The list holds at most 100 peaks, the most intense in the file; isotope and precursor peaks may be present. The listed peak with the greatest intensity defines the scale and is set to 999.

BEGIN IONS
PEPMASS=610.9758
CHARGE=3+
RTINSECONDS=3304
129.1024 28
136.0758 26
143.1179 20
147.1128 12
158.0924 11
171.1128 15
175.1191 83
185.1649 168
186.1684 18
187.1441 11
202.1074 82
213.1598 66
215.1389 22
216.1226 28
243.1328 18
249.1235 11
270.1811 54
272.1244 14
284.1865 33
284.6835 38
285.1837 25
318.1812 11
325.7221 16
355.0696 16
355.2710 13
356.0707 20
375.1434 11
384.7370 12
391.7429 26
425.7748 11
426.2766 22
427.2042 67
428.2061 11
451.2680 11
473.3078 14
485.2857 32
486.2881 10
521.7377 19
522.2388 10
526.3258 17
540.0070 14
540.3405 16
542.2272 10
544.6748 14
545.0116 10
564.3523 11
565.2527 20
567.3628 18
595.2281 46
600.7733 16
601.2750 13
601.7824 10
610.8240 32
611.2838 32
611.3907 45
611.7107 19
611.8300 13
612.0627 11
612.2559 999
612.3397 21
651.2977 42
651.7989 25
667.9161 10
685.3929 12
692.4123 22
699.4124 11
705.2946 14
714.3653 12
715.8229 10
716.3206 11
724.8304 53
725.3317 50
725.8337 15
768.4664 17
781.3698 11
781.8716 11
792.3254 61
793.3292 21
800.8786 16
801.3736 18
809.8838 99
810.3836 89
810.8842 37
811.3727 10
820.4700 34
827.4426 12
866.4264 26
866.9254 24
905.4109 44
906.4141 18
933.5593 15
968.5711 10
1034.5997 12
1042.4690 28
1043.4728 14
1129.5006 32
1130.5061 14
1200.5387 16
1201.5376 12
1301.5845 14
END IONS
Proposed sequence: VLGLFTASHLSYDHDR, firm
Formula: C82H123N23O25 | Precursor mass error: -0.3 ppm | Backbone bonds with an ion: 14 of 15 | Protein: alkaline phosphatase (Esi_0002_0097, D7FQ12) | Position in protein: 272-287 | Measured neutral mass: 1829.906 Da | Order not shown by the fragments: H14-D15
Fragment assignments:
mz,ion
175.12,y1 +R
427.20,y3 +HD
542.23,y4 +D
705.29,y5 +Y
792.33,y6 +S
905.41,y7 +L
1042.47,y8 +H
521.74,y8 2+
1129.50,y9 +S
565.25,y9 2+
1200.54,y10 +A
600.77,y10 2+
1301.58,y11 +T
651.30,y11 2+
724.83,y12 2+ +F
781.37,y13 2+ +L
809.88,y14 2+ +G
866.43,y15 2+ +L
213.16,b2 +VL
270.18,b3 +G
158.09,y1-NH3
715.82,y12-H2O 2+
716.32,y12-NH3 2+
800.88,y14-H2O 2+
801.37,y14-NH3 2+
185.16,a2
143.12,int(LG-CO)
171.11,int(LG)
249.12,int(FT)
318.18,int(GLF)
136.08,Y immonium
186.17,a2 13C
428.21,y3 13C
522.24,y8 2+ 13C
601.28,y10 2+ 13C
601.78,y10 2+ 13C2
651.80,y11 2+ 13C
725.33,y12 2+ 13C
725.83,y12 2+ 13C2
781.87,y13 2+ 13C
793.33,y6 13C
810.38,y14 2+ 13C
810.88,y14 2+ 13C2
866.93,y15 2+ 13C
906.41,y7 13C
1043.47,y8 13C
1130.51,y9 13C
1201.54,y10 13C
Likely interfering peptide: TSTLQQLYIR [z=2] - y3 451.27, y4 564.35, y5 692.41, y6 820.47, y8 1034.60

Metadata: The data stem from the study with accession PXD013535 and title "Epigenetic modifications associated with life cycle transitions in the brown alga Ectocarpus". The sample material stems from Ectocarpus siliculosus. The sample: strain: Ec32; material: histones from isolated nuclei; extract: acid-extracted histones, SDS-PAGE gel band, protease digest. Digestion enzyme: trypsin. Precursors were fragmented using HCD; instrument: Q Exactive HF-X.